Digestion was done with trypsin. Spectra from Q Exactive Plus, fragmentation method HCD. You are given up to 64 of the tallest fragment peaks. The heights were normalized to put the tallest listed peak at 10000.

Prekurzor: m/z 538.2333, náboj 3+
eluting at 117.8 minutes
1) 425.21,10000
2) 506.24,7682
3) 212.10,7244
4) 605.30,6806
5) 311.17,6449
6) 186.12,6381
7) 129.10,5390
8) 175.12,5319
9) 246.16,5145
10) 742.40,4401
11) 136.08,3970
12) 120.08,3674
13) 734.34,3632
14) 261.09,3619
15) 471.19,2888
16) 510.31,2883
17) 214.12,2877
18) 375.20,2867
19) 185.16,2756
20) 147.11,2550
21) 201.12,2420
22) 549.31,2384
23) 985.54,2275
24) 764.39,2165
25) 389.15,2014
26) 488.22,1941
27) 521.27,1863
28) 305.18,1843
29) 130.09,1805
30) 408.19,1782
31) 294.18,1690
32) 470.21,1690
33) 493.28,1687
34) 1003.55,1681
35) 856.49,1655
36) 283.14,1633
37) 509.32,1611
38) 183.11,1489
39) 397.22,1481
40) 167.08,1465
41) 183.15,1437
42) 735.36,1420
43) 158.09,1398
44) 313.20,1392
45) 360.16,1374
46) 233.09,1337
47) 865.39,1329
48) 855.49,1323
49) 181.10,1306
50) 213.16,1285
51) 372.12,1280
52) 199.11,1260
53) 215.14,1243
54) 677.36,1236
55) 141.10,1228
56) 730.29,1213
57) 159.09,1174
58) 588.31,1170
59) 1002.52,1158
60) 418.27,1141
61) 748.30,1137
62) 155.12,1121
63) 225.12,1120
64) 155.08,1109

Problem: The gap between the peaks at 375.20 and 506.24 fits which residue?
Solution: A gap of 131.04 fits methionine (M), residue mass 131.04.

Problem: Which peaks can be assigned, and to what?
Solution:
  158.09 y1-NH3
  175.12 y1
  246.16 y2
  360.16 internal-MEV
  372.12 b3-NH3
  375.20 y3
  389.15 b3
  470.21 b4-H2O
  471.19 b4-NH3
  488.22 b4
  506.24 y4
  605.30 y5
  730.29 b6-H2O
  734.34 y6
  748.30 b6
  865.39 y7

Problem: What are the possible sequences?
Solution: {"QMEVMEMEVMEAR": "very high, 99%"}

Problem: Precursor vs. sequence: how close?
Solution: We calculate m/z 538.2328, so the error is +1.0 ppm.

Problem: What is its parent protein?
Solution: Unconventional myosin-XVIIIa (Myo18a, Q9JMH9), residues 1335 to 1347.

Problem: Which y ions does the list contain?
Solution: y1, y2, y3, y4, y5, y6 and y7.

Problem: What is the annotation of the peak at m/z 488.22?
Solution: The identity of the m/z 488.22 peak is b4: the first 4 residues (QMEV), charge 1+.